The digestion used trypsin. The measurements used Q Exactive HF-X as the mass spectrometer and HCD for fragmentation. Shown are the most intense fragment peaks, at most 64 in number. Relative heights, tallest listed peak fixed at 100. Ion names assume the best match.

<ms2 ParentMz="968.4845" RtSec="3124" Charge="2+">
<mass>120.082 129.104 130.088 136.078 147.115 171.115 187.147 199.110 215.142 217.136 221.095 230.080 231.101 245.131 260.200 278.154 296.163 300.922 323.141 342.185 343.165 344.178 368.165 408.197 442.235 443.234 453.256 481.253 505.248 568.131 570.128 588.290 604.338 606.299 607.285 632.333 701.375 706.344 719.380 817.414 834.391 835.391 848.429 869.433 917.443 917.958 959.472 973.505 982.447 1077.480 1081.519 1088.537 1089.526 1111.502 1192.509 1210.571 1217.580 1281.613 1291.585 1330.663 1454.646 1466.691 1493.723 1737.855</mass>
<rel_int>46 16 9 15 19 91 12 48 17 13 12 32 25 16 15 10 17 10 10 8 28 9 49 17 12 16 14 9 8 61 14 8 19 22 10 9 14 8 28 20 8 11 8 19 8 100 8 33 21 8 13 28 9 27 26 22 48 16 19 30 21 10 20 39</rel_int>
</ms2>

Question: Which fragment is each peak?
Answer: y1 +K at 147.115; y2 +L at 260.200; y5 +NEE at 632.333; y7 +NA at 817.414; y9 +GV at 973.505; y10 +N(deam) at 1088.537; y11 +E at 1217.580; y12 +I at 1330.663; y13 +Y at 1493.723; y15 +PF at 1737.855; y15++ at 869.433; y16++ +P at 917.958; b2 +TP at 199.110; b3 +P at 296.163; b4 +F at 443.234; b5 +Y at 606.299; b6 +I at 719.380; b7 +E at 848.429; y1-H2O at 129.104; y1-NH3 at 130.088; b3-H2O at 278.154; b5-H2O at 588.290; b6-H2O at 701.375; a2 at 171.115; precursor-H2O++ at 959.472; int. PF-CO at 217.136; int. PF at 245.131; int. PPF at 342.185; int. PFY at 408.197; int. PPFY at 505.248; Imm-F at 120.082; Imm-Y at 136.078

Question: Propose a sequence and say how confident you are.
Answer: TPPFYIEN(deam)GVNANEELK
Posterior probability: 99%

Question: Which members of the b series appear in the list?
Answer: b2, b3, b4, b5, b6 and b7.

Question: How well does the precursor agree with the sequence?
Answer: From the calculated m/z, 968.4704, an error of +14.6 ppm follows.

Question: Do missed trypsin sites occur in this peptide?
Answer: No, none.